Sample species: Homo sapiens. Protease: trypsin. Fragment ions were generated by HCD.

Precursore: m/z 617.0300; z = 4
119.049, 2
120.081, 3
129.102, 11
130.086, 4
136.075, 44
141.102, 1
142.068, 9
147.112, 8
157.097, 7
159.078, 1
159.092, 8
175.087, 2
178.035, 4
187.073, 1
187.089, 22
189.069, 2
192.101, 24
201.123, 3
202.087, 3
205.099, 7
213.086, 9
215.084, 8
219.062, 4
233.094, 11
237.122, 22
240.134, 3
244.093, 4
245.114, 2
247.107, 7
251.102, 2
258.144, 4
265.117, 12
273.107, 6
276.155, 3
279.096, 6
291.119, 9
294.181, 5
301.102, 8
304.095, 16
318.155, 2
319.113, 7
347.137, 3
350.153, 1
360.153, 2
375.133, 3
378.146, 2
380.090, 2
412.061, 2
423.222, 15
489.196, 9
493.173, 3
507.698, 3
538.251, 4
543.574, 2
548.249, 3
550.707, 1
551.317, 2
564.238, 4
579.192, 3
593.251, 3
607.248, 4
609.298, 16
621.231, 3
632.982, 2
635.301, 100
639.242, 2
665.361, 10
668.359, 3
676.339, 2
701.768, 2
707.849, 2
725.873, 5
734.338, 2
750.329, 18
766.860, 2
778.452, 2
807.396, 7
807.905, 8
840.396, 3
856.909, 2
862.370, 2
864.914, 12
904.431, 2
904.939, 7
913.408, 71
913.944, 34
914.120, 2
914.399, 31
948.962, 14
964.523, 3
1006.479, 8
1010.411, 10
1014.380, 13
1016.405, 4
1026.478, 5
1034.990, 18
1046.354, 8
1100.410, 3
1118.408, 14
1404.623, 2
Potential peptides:
- YTMGDAPDYDRSQWLNEKFK at M+1 (90%)
Modifications: none
Molecular formula: C110H158N28O35S
Intensity explained: 33%
Backbone bonds with an ion: 14 of 19
Precursor neutral mass: 2464.091 Da (M+1 peak)
Identified fragments:
120.081,Imm-F
129.102,y(1)-H2O
130.086,y(1)-NH3
136.075,Imm-Y
147.112,y(1)
159.092,Imm-W
237.122,a(2)
244.093,int GDA
247.107,b(2)-H2O
265.117,b(2)
294.181,y(2)
304.095,int MGD
375.133,int MGDA
378.146,b(3)-H2O
551.317,y(4)
609.298,y(14)³⁺
621.231,b(6)-H2O
632.982,y(15)³⁺
639.242,b(6)
665.361,y(5)
668.359,y(10)²⁺
725.873,y(11)²⁺
807.396,y(12)²⁺
864.914,y(13)²⁺
904.431,y(14)-H2O²⁺
904.939,y(14)-NH3²⁺
948.962,y(15)²⁺
964.523,y(7)
1006.479,y(16)²⁺
1014.380,b(9)
1026.478,y(17)-NH3²⁺
1034.990,y(17)²⁺